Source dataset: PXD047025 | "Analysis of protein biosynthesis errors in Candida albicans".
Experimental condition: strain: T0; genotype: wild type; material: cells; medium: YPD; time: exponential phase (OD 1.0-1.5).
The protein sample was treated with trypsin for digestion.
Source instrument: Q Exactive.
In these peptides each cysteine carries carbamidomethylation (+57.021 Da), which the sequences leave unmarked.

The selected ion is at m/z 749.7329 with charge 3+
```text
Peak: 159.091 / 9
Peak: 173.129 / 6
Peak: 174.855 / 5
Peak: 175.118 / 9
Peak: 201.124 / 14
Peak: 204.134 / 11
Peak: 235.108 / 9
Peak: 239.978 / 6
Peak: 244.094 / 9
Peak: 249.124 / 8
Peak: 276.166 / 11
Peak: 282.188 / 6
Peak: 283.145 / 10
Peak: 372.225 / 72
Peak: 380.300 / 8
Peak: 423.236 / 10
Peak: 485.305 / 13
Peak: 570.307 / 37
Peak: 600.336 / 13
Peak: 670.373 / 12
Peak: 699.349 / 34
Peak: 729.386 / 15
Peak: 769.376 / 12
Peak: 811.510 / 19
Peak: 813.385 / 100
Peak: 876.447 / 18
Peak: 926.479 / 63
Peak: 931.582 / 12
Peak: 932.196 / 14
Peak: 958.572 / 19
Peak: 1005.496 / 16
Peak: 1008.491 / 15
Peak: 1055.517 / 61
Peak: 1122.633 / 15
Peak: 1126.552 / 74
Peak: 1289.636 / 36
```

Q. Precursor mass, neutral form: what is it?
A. Applying (m/z − 1.00728) × 3 yields 2246.177 Da.

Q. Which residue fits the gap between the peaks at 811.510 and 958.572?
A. Gap: 147.062 | Match: phenylalanine (F) | Residue mass: 147.068

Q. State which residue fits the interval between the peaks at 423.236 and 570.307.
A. Observed 147.071, residue mass 147.068, matched to phenylalanine (F).

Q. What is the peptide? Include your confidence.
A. KKLVADGVFYAELNEFFTR, 0.99

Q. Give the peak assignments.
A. 175.118 y1+, 276.166 y2+, 423.236 y3+, 570.307 y4+, 699.349 y5+, 813.385 y6+, 926.479 y7+, 1055.517 y8+, 1126.552 y9+, 1289.636 y10+, 811.510 b8+, 958.572 b9+, 235.108 YA internal, 244.094 NE internal, 249.124 FT internal

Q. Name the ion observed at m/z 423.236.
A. The signal at m/z 423.236 is annotated y3+: the last 3 residues (FTR), charge 1+.